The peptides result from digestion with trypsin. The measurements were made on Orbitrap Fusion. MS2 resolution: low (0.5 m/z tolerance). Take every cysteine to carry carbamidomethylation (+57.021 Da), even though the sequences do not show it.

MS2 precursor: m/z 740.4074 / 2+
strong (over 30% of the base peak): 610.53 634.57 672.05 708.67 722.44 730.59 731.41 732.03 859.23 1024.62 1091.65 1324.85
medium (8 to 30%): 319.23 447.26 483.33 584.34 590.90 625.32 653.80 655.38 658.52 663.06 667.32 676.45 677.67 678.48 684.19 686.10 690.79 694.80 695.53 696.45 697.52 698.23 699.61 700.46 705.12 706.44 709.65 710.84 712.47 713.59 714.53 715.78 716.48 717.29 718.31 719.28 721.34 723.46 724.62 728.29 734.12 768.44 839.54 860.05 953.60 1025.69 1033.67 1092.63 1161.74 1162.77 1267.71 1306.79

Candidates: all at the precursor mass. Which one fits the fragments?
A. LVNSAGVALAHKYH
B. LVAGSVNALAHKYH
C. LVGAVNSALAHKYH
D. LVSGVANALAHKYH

LVSGVANALAHKYH, labeled D. Ion types: b and y; matched: 14 for A, 15 for B, 14 for C and 17 for D.

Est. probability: 99%
Assigned peaks:
  634.57 y12 2+
  731.41 prec-H2O 2+
  1024.62 y9
  1324.85 b13
  584.34 y4
  1161.74 b12
  655.38 y5
  1033.67 b11
  1306.79 b13-H2O
  953.60 y8
  839.54 y7
  712.47 b8
  1267.71 y12
  319.23 y2
  1025.69 y9 isotope
  684.19 y13 2+
  447.26 y3
  768.44 y6
  1162.77 b12 isotope
  590.90 y11 2+
  695.53 b8-NH3